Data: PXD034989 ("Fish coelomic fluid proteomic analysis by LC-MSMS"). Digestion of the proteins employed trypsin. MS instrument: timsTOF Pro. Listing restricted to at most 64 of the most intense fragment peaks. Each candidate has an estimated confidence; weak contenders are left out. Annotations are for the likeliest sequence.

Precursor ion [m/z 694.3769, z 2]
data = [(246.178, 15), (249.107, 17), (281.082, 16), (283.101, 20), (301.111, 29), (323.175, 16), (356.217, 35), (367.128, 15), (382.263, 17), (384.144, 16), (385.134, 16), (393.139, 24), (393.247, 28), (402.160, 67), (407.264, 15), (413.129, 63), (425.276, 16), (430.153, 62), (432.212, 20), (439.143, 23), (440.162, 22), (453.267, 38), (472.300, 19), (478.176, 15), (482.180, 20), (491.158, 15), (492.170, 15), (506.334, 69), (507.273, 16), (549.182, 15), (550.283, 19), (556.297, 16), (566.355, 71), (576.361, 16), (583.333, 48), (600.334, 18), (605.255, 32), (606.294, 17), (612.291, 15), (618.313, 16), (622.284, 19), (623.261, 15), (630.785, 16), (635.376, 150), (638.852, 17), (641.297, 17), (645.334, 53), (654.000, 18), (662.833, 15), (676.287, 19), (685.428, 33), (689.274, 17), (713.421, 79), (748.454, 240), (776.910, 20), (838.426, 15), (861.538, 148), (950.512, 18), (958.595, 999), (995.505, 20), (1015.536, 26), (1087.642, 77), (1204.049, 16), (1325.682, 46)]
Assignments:
m/z 246.178: y2 +VK
m/z 393.247: y3 +F
m/z 506.334: y4 +L
m/z 635.376: y5 +E
m/z 748.454: y6 +I
m/z 861.538: y7 +I
m/z 958.595: y8 +P
m/z 1087.642: y9 +E
m/z 301.111: b3 +ADN
m/z 430.153: b4 +E
m/z 995.505: b9
m/z 283.101: b3-H2O
m/z 413.129: b4-NH3
m/z 622.284: b6-H2O
m/z 623.261: b6-NH3
m/z 402.160: a4
m/z 356.217: internal IIE
m/z 453.267: internal EPII
m/z 566.355: internal PIIEL
m/z 713.421: internal PIIELF
Assignment: ADNEPIIELFVK
Confidence: confident, 99%
Runners-up: n/a
Modified residues: none | Theoretical neutral mass: 1386.7395 Da | Precursor mass error: -0.2 ppm | Matched intensity: 72% | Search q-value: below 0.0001 | Source protein: Chloride intracellular channel protein (LOC115162432, A0A674EPZ7) | Residues: 12-23 | Precursor neutral mass: 1386.739 Da